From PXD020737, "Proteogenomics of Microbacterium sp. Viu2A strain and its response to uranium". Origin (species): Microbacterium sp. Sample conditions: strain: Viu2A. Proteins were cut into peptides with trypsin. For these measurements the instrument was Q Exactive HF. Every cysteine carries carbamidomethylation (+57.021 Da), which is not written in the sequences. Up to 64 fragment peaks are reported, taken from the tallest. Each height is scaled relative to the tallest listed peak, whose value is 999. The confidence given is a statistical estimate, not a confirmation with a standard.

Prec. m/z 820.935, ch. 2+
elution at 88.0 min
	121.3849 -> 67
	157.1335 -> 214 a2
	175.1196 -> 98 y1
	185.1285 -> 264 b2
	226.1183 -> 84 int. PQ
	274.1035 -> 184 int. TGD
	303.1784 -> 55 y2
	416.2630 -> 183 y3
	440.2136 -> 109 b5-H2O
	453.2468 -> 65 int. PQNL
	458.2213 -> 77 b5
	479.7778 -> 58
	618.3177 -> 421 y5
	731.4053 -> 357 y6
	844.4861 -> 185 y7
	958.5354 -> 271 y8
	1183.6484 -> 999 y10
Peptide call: LATGDPQNLISDLQR (confidence 99%)
PTMs: none
Chemical formula: C69H117N21O25
Monoisotopic mass: 1639.8529 Da
Intensity explained: 97%
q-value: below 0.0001
Source protein: PH domain-containing protein (F6W70_08480, A0AAD3X4T3)
Residues: 144-158